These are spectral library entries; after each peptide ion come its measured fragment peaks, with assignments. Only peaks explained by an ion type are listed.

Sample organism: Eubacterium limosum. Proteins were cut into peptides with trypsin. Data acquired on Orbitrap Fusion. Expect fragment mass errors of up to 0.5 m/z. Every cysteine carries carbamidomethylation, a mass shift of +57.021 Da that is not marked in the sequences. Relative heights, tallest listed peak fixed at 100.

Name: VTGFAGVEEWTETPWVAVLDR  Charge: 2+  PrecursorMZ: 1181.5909
573.31 31 y_5
574.28 10 y_5 iso1
672.47 12 y_6
890.37 17 b_9
955.47 100 y_8
956.43 54 y_8 iso1
1056.45 88 y_9
1057.42 63 y_9 iso1
1076.32 50 b_10
1077.33 22 b_10 iso1
1081.46 12 y_19^2+
1159.53 27 b_11-H2O
1160.63 18 b_11-H2O iso1
1172.94 33 precursor-H2O^2+
1286.66 70 y_11
1287.60 23 y_11 iso1
1306.65 45 b_12
1307.69 35 b_12 iso1
1389.56 32 b_13-H2O
1407.66 35 b_13
1408.67 16 b_13 iso1
1472.70 34 y_12
1473.69 24 y_12 iso1
1601.68 33 y_13
1730.75 40 y_14
P(correct): 0.99